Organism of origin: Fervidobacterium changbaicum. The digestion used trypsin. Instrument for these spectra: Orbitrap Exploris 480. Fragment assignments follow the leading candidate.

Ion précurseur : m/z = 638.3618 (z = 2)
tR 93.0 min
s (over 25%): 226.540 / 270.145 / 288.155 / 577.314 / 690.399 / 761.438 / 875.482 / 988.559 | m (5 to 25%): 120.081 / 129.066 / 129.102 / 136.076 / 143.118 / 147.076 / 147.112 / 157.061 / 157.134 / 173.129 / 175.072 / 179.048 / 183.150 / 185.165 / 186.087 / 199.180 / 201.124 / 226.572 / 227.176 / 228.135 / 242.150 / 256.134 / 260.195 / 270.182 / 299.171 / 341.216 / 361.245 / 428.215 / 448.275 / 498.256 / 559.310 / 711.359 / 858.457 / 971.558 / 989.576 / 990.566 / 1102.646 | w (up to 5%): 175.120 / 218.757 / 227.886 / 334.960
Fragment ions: 875.482 -> y_8, 270.145 -> b_3-H2O, 988.559 -> y_9, 288.155 -> b_3, 761.438 -> y_7, 690.399 -> y_6, 577.314 -> y_5, 448.275 -> y_4, 199.180 -> LL-CO internal, 175.072 -> b_2, 147.076 -> a_2, 129.102 -> y_1-H2O, 299.171 -> LNA internal, 147.112 -> y_1, 428.215 -> NAIE internal, 228.135 -> LN internal, 858.457 -> y_8-NH3, 173.129 -> SL-CO internal, 186.087 -> NA internal, 201.124 -> SL internal, 260.195 -> y_2, 559.310 -> y_5-H2O, 157.061 -> b_2-H2O, 498.256 -> b_5-NH3, 227.176 -> LL internal, 361.245 -> y_3, 341.216 -> LLN internal
Likeliest peptide: SSLLNAIESTLK [99%]
Share of listed intensity explained: 74%
Protein's organism: Fervidobacterium changbaicum